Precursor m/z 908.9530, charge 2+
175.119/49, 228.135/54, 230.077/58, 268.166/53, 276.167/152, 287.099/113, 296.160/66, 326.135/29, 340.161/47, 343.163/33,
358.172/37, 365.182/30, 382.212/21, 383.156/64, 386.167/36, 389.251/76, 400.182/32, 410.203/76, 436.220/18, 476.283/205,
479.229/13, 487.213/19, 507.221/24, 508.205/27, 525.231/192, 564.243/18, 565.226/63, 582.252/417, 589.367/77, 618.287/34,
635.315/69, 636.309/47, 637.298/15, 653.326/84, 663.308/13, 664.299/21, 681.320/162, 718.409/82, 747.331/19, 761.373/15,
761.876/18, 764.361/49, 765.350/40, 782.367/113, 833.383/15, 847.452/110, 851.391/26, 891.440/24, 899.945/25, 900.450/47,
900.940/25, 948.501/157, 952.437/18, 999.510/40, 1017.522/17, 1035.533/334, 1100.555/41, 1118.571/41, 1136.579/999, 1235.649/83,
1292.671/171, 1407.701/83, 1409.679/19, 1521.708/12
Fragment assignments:
m/z 175.12: y1 +R
m/z 276.17: y2 +T
m/z 389.25: y3 +I
m/z 476.28: y4 +S
m/z 589.37: y5 +L
m/z 718.41: y6 +E
m/z 847.45: y7 +E
m/z 948.50: y8 +T
m/z 1035.53: y9 +S
m/z 1136.58: y10 +T
m/z 1235.65: y11 +V
m/z 1292.67: y12 +G
m/z 1407.70: y13 +D
m/z 761.37: y14(2+) +N
m/z 296.16: b3 +[Gln->pyro-Glu]-QAI
m/z 410.20: b4 +N
m/z 525.23: b5 +D
m/z 582.25: b6 +G
m/z 681.32: b7 +V
m/z 782.37: b8 +T
m/z 1017.52: y9-18
m/z 1118.57: y10-18
m/z 507.22: b5-18
m/z 508.21: b5-17
m/z 564.24: b6-18
m/z 565.23: b6-17
m/z 663.31: b7-18
m/z 664.30: b7-17
m/z 764.36: b8-18
m/z 851.39: b9-18
m/z 952.44: b10-18
m/z 268.17: a3
m/z 382.21: a4
m/z 653.33: a7
m/z 899.95: precursor-18(2+)
m/z 228.14: int. IN
m/z 230.08: int. ND
m/z 287.10: int. NDG
m/z 343.16: int. IND
m/z 386.17: int. NDGV
m/z 400.18: int. INDG
m/z 761.88: y14(2+) M+1
m/z 900.45: precursor-18(2+) M+1
Suggested sequence: [Gln->pyro-Glu]-QAINDGVTSTEELSITR [0.99]
Modified residues: cyclisation to pyroglutamate on the N-terminus; Chemical formula: C75H125N21O31; Calculated monoisotopic mass: 1815.8850 Da; Mass error: +3.5 ppm; Explained intensity: 87%; Backbone bonds with an ion: 14 of 16; Protein match: Prospero homeobox protein 1 (Prox1, P48437); Species: Mus musculus

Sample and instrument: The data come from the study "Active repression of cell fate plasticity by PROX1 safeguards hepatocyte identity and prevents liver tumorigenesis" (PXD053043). The sample derives from Mus musculus. Digestion: trypsin. Run on Orbitrap Exploris 480, fragmented with HCD.